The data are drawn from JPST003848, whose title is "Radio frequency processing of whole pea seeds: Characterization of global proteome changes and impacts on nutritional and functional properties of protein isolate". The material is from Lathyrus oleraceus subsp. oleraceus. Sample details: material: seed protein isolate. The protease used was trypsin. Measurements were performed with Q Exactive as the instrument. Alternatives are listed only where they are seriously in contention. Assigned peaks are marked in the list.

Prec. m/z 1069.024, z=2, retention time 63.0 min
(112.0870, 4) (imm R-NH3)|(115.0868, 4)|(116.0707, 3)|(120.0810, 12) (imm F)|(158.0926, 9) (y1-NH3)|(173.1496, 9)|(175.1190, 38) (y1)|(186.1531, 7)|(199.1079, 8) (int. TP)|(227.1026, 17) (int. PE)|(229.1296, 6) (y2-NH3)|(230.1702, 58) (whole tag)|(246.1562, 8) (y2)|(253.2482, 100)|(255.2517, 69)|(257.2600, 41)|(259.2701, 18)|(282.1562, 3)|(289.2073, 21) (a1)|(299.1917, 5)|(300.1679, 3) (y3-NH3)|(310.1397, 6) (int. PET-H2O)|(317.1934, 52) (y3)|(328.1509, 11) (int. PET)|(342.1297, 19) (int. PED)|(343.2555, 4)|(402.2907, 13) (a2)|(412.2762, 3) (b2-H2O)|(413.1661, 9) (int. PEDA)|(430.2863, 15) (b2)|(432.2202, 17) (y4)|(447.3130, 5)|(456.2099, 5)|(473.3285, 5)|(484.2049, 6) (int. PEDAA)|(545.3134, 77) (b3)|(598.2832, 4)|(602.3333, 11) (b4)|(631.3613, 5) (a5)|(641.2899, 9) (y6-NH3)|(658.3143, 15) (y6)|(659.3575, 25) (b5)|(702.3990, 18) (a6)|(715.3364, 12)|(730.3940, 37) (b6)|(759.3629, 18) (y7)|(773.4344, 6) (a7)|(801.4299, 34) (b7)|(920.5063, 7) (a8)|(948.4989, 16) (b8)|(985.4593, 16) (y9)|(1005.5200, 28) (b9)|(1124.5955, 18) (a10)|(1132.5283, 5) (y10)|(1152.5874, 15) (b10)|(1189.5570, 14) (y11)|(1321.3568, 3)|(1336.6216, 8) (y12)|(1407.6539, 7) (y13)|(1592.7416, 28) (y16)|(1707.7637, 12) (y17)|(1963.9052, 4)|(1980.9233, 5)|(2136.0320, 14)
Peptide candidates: {"(+229.16)-SIDGGAAFGFPETPEDAAR": "very strong"}
Modifications: a TMT 6/10/11-plex tag on the N-terminus
Matched intensity: 70%
Cleavages seen: 15 of 18
From protein: Phospholipase D (KIW84_077038, A0A9D5A072)
Species: Pisum sativum